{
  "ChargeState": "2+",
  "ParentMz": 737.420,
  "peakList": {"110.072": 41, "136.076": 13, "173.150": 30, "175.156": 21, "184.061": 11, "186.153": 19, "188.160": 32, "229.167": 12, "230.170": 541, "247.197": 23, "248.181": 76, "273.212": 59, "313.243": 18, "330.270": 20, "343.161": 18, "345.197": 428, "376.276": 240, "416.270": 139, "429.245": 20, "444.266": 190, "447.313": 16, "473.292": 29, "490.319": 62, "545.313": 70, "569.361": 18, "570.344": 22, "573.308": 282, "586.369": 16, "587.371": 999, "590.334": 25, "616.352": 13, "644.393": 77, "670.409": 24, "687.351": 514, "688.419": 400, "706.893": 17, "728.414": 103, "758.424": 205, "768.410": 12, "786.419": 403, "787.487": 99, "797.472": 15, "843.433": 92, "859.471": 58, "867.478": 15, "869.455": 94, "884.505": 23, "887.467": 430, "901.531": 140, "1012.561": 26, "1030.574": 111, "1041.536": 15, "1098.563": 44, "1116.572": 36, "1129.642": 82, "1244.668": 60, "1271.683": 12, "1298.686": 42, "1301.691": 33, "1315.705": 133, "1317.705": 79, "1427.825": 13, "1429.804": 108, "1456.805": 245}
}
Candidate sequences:
#1 (+229.16)-DVENVTPNK(+229.16), high, 99%
Formula: C58[13C]8H110N14[15N]2O21; Monoisotopic mass: 1472.8241 Da; Matched intensity: 80%; Bonds covered: 8 of 8; Observed mass: 1472.825 Da; Order taken from the database: none
Fragment matches: 230.170 (intact tag); 343.161 (int VEN); 345.197 (b1); 376.276 (y1); 416.270 (a2); 444.266 (b2); 473.292 (y2-NH3); 490.319 (y2); 545.313 (a3); 569.361 (y3-H2O); 570.344 (y3-NH3); 573.308 (b3); 587.371 (y3); 670.409 (y4-H2O); 687.351 (b4); 688.419 (y4); 728.414 (p-H2O++); 758.424 (a5); 768.410 (b5-H2O); 786.419 (b5); 787.487 (y5); 859.471 (a6); 869.455 (b6-H2O); 884.505 (y6-NH3); 887.467 (b6); 901.531 (y6); 1012.561 (y7-H2O); 1030.574 (y7); 1098.563 (b8); 1129.642 (y8)

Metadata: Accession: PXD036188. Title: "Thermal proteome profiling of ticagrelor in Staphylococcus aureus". The sample is from Staphylococcus aureus. Sample conditions: tmt mix: ticagrelor doses and temperatures (2D thermal proteome profiling). Protease: trypsin. Instrument | Q Exactive.